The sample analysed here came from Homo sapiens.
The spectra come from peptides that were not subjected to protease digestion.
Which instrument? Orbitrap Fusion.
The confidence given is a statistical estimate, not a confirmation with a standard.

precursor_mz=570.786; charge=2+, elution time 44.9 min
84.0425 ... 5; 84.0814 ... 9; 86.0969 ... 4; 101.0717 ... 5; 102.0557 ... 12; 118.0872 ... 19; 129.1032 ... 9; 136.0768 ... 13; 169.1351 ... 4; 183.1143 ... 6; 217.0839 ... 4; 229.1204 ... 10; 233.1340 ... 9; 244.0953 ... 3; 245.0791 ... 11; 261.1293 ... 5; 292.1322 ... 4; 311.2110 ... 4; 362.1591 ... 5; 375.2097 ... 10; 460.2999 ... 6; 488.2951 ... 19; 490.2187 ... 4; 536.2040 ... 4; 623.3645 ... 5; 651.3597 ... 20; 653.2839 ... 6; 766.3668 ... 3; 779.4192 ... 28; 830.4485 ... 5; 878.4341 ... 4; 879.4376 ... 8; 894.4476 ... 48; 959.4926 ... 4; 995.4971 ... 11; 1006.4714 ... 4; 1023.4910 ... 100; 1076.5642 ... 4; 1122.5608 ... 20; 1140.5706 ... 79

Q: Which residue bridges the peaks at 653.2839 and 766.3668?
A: It works out to 113.0829, which fits leucine or isoleucine (L/I) (residue mass 113.0841).

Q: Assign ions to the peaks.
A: 84.0814 = imm K-NH3; 86.0969 = imm L/I; 101.0717 = imm Q; 102.0557 = imm E; 118.0872 = y1; 136.0768 = imm Y; 217.0839 = internal DE-CO; 229.1204 = y2-H2O; 233.1340 = internal M[Oxidation]I-CO; 244.0953 = internal QD; 245.0791 = internal DE; 261.1293 = internal M[Oxidation]I; 292.1322 = internal YQ; 311.2110 = b3-CH4SO; 362.1591 = y3; 375.2097 = b3; 460.2999 = a4; 488.2951 = b4; 490.2187 = y4; 536.2040 = internal YQDE; 623.3645 = a5; 651.3597 = b5; 653.2839 = y5; 766.3668 = y6; 779.4192 = b6; 830.4485 = b7-CH4SO; 894.4476 = b7; 959.4926 = b8-CH4SO; 995.4971 = a8; 1006.4714 = b8-NH3; 1023.4910 = b8; 1140.5706 = precursor

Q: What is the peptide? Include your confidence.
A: KVM[Oxidation]IYQDEV (prob. 0.99)

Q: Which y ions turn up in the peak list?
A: y1, y3, y4, y5 and y6.

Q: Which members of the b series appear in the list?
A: b3, b4, b5, b6, b7 and b8.